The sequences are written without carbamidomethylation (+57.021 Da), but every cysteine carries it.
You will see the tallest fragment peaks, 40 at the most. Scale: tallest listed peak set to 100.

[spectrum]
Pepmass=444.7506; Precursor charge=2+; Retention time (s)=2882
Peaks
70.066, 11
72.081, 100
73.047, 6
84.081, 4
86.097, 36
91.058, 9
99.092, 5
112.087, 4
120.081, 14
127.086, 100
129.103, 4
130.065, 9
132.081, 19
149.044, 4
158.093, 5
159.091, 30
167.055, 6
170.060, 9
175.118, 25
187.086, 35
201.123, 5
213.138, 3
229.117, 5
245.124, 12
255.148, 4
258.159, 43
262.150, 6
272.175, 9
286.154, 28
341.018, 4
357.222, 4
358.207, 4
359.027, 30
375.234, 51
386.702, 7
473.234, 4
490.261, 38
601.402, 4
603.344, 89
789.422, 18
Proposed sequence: VWIDLSR
Match confidence: 99%
Lower-ranked matches: none close
Mods: none; Monoisotopic mass: 887.4865 Da; Matched intensity: 64%; Bond coverage: 6 of 6; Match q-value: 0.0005; Taxon: Phaeodactylum tricornutum; Observed mass: 887.487 Da; Residues whose order the peaks leave open: none
What each peak is:
72.081 → imm. V
603.344 → y5
375.234 → y3
258.159 → a2
490.261 → y4
86.097 → imm. L/I
159.091 → imm. W
286.154 → b2
175.118 → y1
789.422 → y6
245.124 → y2-NH3
386.702 → y6-NH3++
262.150 → y2
229.117 → internal ID
158.093 → y1-NH3
201.123 → internal LS
473.234 → y4-NH3
112.087 → imm. R-NH3
358.207 → y3-NH3
357.222 → y3-H2O

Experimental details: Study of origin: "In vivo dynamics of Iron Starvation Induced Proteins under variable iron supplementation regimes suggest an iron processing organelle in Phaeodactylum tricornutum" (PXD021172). organism=Phaeodactylum tricornutum. Experimental condition: material: cells. Digest: trypsin. The instrument used was Q Exactive Plus.